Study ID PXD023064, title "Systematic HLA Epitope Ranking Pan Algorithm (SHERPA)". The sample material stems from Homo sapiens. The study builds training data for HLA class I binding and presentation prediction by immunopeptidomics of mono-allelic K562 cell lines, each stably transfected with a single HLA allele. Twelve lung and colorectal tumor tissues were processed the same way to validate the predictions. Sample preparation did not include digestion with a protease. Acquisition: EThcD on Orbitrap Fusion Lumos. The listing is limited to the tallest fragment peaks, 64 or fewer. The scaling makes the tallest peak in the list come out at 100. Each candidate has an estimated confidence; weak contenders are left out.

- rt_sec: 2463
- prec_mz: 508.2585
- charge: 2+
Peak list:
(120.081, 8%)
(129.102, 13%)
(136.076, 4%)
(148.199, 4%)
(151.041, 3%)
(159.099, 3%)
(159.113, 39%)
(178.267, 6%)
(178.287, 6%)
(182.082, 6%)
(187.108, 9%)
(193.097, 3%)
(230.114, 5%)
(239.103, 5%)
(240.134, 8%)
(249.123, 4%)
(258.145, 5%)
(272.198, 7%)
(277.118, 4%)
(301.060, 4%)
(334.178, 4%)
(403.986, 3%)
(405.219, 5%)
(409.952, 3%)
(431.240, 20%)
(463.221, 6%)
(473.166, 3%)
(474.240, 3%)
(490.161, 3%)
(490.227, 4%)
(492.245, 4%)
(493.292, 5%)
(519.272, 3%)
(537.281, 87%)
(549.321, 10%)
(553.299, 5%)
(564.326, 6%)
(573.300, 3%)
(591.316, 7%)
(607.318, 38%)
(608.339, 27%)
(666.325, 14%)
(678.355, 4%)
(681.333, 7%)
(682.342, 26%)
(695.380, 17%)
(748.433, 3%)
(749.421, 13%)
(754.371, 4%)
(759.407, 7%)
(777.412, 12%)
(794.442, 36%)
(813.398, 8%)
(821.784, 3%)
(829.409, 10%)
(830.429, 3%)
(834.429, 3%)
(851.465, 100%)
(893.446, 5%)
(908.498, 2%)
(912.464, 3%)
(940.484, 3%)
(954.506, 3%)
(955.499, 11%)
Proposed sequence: SVFEKSVGY
Confidence in the match: very strong, 99%
Elemental formula: C47H70N10O15; Theoretical neutral mass: 1014.5022 Da; Mass error: +0.2 ppm; Intensity explained: 71%; Species: Homo sapiens; Order taken from the database: none
Annotated peaks:
* 120.081 = imm(F)
* 136.076 = imm(Y)
* 159.113 = a2
* 182.082 = y1
* 187.108 = b2
* 239.103 = y2
* 240.134 = internal-EK-H2O
* 249.123 = internal-FE-CO
* 258.145 = internal-EK
* 277.118 = internal-FE
* 334.178 = b3
* 463.221 = b4
* 492.245 = internal-FEKS
* 537.281 = z5
* 553.299 = y5
* 573.300 = b5-H2O
* 591.316 = b5
* 608.339 = c5
* 666.325 = z6
* 678.355 = b6
* 682.342 = y6
* 695.380 = c6
* 749.421 = a7
* 759.407 = b7-H2O
* 777.412 = b7
* 794.442 = c7
* 813.398 = z7
* 829.409 = y7
* 834.429 = b8
* 851.465 = c8
* 912.464 = z8